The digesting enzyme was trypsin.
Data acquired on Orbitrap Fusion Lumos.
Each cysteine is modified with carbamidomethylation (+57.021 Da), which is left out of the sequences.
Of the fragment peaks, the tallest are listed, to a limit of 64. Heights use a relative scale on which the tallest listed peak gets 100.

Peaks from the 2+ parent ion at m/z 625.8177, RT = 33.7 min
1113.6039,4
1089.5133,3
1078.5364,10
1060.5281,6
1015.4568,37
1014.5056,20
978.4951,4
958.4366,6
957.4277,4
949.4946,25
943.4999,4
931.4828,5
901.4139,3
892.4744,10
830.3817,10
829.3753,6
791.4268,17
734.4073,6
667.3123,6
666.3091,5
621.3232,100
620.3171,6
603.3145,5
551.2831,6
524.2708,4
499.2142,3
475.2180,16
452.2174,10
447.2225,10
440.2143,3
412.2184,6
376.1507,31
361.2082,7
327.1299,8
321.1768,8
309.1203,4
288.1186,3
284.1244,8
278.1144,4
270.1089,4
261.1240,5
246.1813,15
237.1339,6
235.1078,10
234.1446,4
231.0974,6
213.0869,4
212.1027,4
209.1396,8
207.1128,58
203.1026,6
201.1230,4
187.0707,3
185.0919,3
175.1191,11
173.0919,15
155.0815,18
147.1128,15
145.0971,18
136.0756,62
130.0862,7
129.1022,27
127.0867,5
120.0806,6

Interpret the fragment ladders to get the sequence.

The precursor, m/z 625.8177 with charge state 2+, has neutral mass 1249.621 Da.

Beginning at water plus a proton (19.018), read the y ions from the C-terminus:
y1 147.1128: +128.0950 = K
y2 246.1813: +99.0685 = V
y3 361.2082: +115.0269 = D
y4 524.2708: +163.0626 = Y
y5 621.3232: +97.0524 = P
y6 734.4073: +113.0841 = L/I
y7 791.4268: +57.0195 = G
y8 892.4744: +101.0476 = T
y9 949.4946: +57.0202 = G
y10 1078.5364: +129.0418 = E
How far from the last y ion to MH+? 172.09 = a gap (could be A + T, in either order)

Putting the steps together: <172.09>EGTGLPYDVK. This is not a full sequence. I and L are not distinguished.

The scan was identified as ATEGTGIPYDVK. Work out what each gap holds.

AT weighs 172.085, for the gap of 172.09.
Total: 1249.619 Da calculated, 1249.621 Da from the precursor.

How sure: very strong, 99%
Labelled peaks: 129.1022 (y1-H2O), 130.0862 (y1-NH3), 136.0756 (Y immonium), 145.0971 (a2), 147.1128 (y1), 155.0815 (b2-H2O), 173.0919 (b2), 187.0707 (int(EG)), 203.1026 (int(TE-CO)), 213.0869 (int(TE-H2O)), 231.0974 (int(TE)), 246.1813 (y2), 261.1240 (int(PY)), 270.1089 (int(TEG-H2O)), 284.1244 (b3-H2O), 288.1186 (int(TEG)), 361.2082 (y3), 376.1507 (int(PYD)), 475.2180 (int(PYDV)), 499.2142 (b6-H2O), 524.2708 (y4), 603.3145 (y5-H2O), 621.3232 (y5), 734.4073 (y6), 791.4268 (y7), 892.4744 (y8), 931.4828 (y9-H2O), 949.4946 (y9), 1060.5281 (y10-H2O), 1078.5364 (y10)
Likely interfering peptide: AYGGAYDVMSSK (2+), giving 234.1446 (y2), 235.1078 (b2), 321.1768 (y3), 452.2174 (y4), 551.2831 (y5), 666.3091 (y6), 829.3753 (y7), 957.4277 (y9)